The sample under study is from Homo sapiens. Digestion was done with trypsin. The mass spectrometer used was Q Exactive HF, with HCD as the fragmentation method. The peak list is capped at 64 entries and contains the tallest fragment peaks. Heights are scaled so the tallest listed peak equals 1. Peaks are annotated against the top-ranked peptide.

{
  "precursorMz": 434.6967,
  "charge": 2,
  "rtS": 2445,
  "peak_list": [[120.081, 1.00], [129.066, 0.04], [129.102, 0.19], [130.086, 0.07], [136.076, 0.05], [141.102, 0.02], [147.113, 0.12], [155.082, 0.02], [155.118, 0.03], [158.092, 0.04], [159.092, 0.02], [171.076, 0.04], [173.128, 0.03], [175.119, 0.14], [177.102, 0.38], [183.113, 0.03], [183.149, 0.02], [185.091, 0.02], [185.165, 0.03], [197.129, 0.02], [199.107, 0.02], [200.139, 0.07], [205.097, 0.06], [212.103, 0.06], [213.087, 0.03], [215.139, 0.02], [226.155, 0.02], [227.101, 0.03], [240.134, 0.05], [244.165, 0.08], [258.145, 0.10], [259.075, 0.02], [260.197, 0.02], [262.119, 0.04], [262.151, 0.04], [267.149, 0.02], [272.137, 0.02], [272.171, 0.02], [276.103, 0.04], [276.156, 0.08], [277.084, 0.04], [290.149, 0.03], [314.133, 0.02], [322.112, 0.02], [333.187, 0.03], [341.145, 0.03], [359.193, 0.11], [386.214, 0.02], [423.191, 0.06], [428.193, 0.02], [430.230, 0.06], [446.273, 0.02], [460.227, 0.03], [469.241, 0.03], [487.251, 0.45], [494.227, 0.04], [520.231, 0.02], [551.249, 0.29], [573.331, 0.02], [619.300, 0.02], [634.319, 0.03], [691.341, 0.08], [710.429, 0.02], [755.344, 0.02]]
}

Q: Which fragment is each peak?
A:
| m/z | ion |
|---|---|
| 147.11 | y(1) |
| 276.16 | y(2) |
| 423.19 | y(3) |
| 494.23 | y(4) |
| 551.25 | y(5) |
| 755.34 | y(7) |
| 171.08 | b(2) |
| 129.10 | y(1)-H2O |
| 130.09 | y(1)-NH3 |
| 258.15 | y(2)-H2O |
| 359.19 | y(3)-CH4SO |
| 430.23 | y(4)-CH4SO |
| 487.25 | y(5)-CH4SO |
| 634.32 | y(6)-CH4SO |
| 691.34 | y(7)-CH4SO |
| 428.19 | b(5)-H2O |
| 290.15 | a(3) |
| 129.07 | internal GA |
| 177.10 | internal GF-CO |
| 205.10 | internal GF |
| 259.08 | internal M[Oxidation]E-H2O |
| 262.12 | internal GFG |
| 276.10 | internal GAM[Oxidation] |
| 277.08 | internal M[Oxidation]E |
| 120.08 | immonium F |

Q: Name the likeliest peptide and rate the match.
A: [Acetyl]-AGFGAM[Oxidation]EK - 99%

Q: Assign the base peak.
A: m/z 120.081 corresponds to immonium F, i.e. the immonium ion of phenylalanine.

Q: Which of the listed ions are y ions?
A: y1, y2, y3, y4, y5 and y7.

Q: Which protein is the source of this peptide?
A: Histone acetyltransferase type B catalytic subunit (HAT1, O14929), residues 2 to 9.